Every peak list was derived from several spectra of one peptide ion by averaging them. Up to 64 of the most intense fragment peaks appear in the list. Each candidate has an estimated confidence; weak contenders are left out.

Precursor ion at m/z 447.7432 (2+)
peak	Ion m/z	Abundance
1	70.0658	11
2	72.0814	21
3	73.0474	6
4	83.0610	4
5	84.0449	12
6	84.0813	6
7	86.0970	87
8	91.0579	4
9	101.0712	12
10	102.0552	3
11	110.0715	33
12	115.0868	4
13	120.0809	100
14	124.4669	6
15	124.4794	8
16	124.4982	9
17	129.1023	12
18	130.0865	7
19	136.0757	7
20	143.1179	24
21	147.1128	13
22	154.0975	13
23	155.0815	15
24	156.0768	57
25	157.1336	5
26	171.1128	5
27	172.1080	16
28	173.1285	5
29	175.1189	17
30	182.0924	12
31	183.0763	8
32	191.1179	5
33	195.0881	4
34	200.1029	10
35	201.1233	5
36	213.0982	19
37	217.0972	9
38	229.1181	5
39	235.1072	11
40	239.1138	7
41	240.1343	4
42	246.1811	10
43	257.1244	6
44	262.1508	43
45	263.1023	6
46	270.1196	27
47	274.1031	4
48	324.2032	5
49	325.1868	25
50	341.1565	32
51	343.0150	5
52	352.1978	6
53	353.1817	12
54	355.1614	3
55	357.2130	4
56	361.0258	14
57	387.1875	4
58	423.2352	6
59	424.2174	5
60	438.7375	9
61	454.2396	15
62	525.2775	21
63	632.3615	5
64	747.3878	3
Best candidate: QAGIALAGGH
ID confidence: 0.99
Modified residues: none
Elemental formula: C38H63N13O12
Theoretical neutral mass: 893.4719 Da
Cleavages seen: 8 of 9
Organism: Escherichia coli
Stretches of unproven order: Q1-A2
Peak assignments: 156.0768 (y_1), 213.0982 (y_2), 270.1196 (y_3), 341.1565 (y_4), 454.2396 (y_5), 525.2775 (y_6), 200.1029 (b_2), 257.1244 (b_3), 195.0881 (y_2-18), 182.0924 (b_2-18), 183.0763 (b_2-17), 239.1138 (b_3-18), 352.1978 (b_4-18), 353.1817 (b_4-17), 423.2352 (b_5-18), 424.2174 (b_5-17), 101.0712 (a_1), 172.1080 (a_2), 438.7375 (parent-18^2), 143.1179 (int(GI-28)), 171.1128 (int(GI)), 84.0449 (Q-17 immonium), 86.0970 (L/I immonium), 110.0715 (H immonium)

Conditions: The sample analysed here came from Escherichia coli. How were the ions fragmented? By HCD.